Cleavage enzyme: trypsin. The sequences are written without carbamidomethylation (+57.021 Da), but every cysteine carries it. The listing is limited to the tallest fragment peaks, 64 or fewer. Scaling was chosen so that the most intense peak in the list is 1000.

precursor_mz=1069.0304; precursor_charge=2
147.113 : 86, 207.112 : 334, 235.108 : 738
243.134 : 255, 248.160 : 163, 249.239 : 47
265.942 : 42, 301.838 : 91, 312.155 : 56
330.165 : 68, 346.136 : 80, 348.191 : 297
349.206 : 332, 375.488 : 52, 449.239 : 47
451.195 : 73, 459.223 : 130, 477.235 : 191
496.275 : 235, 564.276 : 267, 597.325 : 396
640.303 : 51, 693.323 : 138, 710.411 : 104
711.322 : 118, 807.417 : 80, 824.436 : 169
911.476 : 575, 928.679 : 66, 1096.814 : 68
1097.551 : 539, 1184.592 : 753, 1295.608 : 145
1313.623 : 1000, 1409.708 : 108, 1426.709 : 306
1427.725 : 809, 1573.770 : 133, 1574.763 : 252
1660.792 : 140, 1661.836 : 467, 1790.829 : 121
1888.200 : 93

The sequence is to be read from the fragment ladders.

Precursor at m/z 1069.0304 and 2+, hence neutral mass 2136.046 Da.

y series | from C-terminus | start H2O + H+ (19.018):
y1 147.113: +128.095 = K
y2 248.160: +101.047 = T
y3 349.206: +101.046 = T
y4 496.275: +147.069 = F
y5 597.325: +101.050 = T
y6 710.411: +113.086 = L/I
y7 824.436: +114.025 = N
y8 911.476: +87.040 = S
y9 1097.551: +186.075 = W
y10 1184.592: +87.041 = S
y12 1426.709: +242.117 = possibly E + L/I, or N + Q
y13 1573.770: +147.061 = F
y14 1660.792: +87.022 = S
From the last y ion to the intact peptide (MH+): 476.26 = a gap of unknown composition

b series, N-terminal end first, starting from the mass of a proton (1.007):
b2 235.108: +234.101 = possibly A + Y, or F + S, or H + P
b3 348.191: +113.083 = L/I
b4 477.235: +129.044 = E
b5 564.276: +87.041 = S
b? 1313.623: +749.347 = a gap of unknown composition

What the steps support is [234.101 Da]LESF[242.117 Da]SWSNLTFTTK; they leave the rest open. L is written for L/I.

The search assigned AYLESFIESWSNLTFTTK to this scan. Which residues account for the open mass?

234.101 Da is AY, whose residues add up to 234.100.
242.117 Da is IE, whose residues add up to 242.127.
The peptide's calculated mass is 2136.042 Da.

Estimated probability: 0.99
Annotation: 1313.62 [b11]; 1184.59 [y10]; 235.11 [b2]; 911.48 [y8]; 1097.55 [y9]; 597.33 [y5]; 207.11 [a2]; 349.21 [y3]; 1426.71 [y12]; 348.19 [b3]; 564.28 [b5]; 243.13 [internal-LE]; 1574.76 [y13 M+1]; 496.28 [y4]; 477.24 [b4]; 824.44 [y7]; 248.16 [y2]; 1295.61 [b11-H2O]; 1660.79 [y14]; 693.32 [b6-H2O]; 1573.77 [y13]; 459.22 [b4-H2O]; 711.32 [b6]; 1409.71 [y12-NH3]; 710.41 [y6]; 147.11 [y1]; 807.42 [y7-NH3]; 330.17 [internal-LES]; 312.16 [internal-LES-H2O]; 449.24 [a4]